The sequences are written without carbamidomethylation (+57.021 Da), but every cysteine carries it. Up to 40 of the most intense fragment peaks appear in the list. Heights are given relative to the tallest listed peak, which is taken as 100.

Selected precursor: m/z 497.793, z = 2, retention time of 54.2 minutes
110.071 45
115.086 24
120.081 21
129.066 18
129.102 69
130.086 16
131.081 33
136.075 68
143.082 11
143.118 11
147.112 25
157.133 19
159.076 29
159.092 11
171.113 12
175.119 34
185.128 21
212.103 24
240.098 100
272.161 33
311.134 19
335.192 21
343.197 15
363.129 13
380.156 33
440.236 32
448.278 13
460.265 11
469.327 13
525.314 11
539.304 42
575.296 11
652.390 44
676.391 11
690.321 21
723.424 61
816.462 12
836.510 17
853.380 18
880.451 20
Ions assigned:
175.119: y1 +R
440.236: y3 +HQ
539.304: y4 +V
652.390: y5 +L
723.424: y6 +A
836.510: y7 +L
159.076: b2 +SA
272.161: b3 +L
343.197: b4 +A
131.081: a2
110.071: imm(H)
Possible identities:
* SALALVHQR (0.99)
PTMs: none
Formula: C43H75N15O12
Share of listed intensity explained: 36%
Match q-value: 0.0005
Protein: Glutamate synthase [NADPH] large chain (gltB, Q1LI91)
Position in protein: 279-287
Protein's organism: Cupriavidus metallidurans
Specificity: one end was not made by the enzyme
Residues the ladder does not order: S1-A2, H7-Q8

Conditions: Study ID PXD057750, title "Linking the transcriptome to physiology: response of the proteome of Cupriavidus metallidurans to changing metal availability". The sample was obtained from Cupriavidus metallidurans CH34. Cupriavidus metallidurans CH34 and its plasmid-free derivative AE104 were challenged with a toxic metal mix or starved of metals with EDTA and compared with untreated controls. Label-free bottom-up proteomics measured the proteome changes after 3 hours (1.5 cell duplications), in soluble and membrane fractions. Sample conditions: medium: Tris-buffered mineral salt medium with sodium gluconate. The peptides result from digestion with trypsin. The peptide ions were fragmented by HCD; the mass spectrometer was Orbitrap Exploris 480.